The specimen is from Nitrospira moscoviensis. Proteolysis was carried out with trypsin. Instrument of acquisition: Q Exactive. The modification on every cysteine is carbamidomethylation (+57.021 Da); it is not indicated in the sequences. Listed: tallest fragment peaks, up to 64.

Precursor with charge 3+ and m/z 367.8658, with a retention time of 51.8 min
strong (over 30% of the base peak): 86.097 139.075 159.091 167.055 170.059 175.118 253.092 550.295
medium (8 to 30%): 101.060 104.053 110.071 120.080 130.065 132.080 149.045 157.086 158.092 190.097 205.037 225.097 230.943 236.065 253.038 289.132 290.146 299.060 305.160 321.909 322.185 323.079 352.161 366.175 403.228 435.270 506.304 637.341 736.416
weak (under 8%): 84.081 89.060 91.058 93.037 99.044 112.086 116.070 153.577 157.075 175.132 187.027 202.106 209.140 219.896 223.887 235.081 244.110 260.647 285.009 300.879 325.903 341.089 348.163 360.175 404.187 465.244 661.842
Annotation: y1 (175.118) | y2 (322.185) | y3 (435.270) | y4 (506.304) | y5 (637.341) | y6 (736.416) | b3 (366.175) | b4 (465.244) | y1-NH3 (158.092) | y2-NH3 (305.160) | b3-H2O (348.163) | internal-DHV (352.161) | L/I immonium (86.097) | M immonium (104.053) | H immonium (110.071) | R-NH3 immonium (112.086) | F immonium (120.080)
Suggested sequence: IDHVMALFR
Estimated probability: 0.99
Theoretical neutral mass: 1100.5801 Da | Precursor error: -4.1 ppm | Cleavages seen: 6 of 8 | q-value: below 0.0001 | Residues the ladder does not order: I1-H3